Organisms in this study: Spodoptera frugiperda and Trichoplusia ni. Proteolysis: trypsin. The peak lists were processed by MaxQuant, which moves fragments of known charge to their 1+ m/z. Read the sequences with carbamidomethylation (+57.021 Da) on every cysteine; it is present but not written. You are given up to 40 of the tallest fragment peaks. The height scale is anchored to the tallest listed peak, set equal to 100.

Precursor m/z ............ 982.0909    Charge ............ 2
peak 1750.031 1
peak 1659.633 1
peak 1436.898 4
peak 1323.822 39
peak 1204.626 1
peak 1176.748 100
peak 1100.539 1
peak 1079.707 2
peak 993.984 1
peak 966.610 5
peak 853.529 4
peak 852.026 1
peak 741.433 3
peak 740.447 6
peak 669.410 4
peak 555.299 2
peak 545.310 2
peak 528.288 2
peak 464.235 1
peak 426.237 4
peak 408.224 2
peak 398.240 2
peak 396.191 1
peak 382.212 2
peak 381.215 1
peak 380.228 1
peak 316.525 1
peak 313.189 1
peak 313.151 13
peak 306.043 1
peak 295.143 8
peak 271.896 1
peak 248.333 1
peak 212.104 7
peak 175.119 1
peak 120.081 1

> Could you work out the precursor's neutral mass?
1962.167 Da, calculated as (m/z − 1.00728) × 2.

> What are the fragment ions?
y11 at 1176.748; y12 at 1323.822; internal TPN at 313.151; internal TPN-18 at 295.143; internal PN at 212.104; y7 at 740.447; y9 at 966.610; y6 at 669.410; y8 at 853.529; b4 at 426.237; y13 at 1436.898; y10 at 1079.707; b4-18 at 408.224; internal PQGV at 382.212; a4 at 398.240; imm F at 120.081; y1 at 175.119

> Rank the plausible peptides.
ITPNTLFPILIAPQGVIR (confidence 99%)